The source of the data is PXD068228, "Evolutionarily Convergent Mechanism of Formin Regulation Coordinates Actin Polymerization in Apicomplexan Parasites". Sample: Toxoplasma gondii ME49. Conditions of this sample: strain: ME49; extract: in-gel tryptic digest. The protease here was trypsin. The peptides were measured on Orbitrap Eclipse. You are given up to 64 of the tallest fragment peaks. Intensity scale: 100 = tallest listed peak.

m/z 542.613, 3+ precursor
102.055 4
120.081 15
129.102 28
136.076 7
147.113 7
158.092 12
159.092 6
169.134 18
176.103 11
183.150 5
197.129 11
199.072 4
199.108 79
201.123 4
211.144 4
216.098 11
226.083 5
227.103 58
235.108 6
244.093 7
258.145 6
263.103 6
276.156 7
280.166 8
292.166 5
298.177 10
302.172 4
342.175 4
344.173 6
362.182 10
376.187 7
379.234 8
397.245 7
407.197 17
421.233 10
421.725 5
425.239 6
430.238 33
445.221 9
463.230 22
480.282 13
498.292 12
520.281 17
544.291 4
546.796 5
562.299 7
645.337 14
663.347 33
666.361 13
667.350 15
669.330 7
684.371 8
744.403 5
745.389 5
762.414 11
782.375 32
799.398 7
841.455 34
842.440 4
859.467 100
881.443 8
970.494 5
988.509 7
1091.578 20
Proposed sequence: NEYKPLVDFLMEK (0.99)
Modifications: none
Molecular formula: C75H116N16O22S
Monoisotopic mass: 1624.8171 Da
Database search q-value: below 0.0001
Protein match: FACT complex subunit SSRP1 (SSRP1, A0A125YVQ6)
Location: 437-449
Taxon: Toxoplasma gondii
Observed mass: 1624.817 Da
Residues the ladder does not order: N1-E2, Y3-K4, P5-L6
Annotated peaks:
102.055 4 E immonium
120.081 15 F immonium
129.102 28 y1-H2O
136.076 7 Y immonium
147.113 7 y1
158.092 12 unknown
159.092 6 unknown
169.134 18 unknown
176.103 11 unknown
183.150 5 unknown
197.129 11 unknown
199.072 4 unknown
199.108 79 unknown
201.123 4 unknown
211.144 4 unknown
216.098 11 a2
226.083 5 b2-H2O
227.103 58 unknown
235.108 6 unknown
244.093 7 b2
258.145 6 y2-H2O
263.103 6 unknown
276.156 7 y2
280.166 8 unknown
292.166 5 unknown
298.177 10 unknown
302.172 4 unknown
342.175 4 unknown
344.173 6 unknown
362.182 10 unknown
376.187 7 internal DFL
379.234 8 unknown
397.245 7 unknown
407.197 17 y3
421.233 10 unknown
421.725 5 unknown
425.239 6 internal PLVD
430.238 33 unknown
445.221 9 unknown
463.230 22 unknown
480.282 13 unknown
498.292 12 unknown
520.281 17 y4
544.291 4 unknown
546.796 5 unknown
562.299 7 unknown
645.337 14 unknown
663.347 33 unknown
666.361 13 unknown
667.350 15 y5
669.330 7 unknown
684.371 8 unknown
744.403 5 unknown
745.389 5 b6
762.414 11 unknown
782.375 32 y6
799.398 7 unknown
841.455 34 unknown
842.440 4 unknown
859.467 100 unknown
881.443 8 y7
970.494 5 unknown
988.509 7 unknown
1091.578 20 y9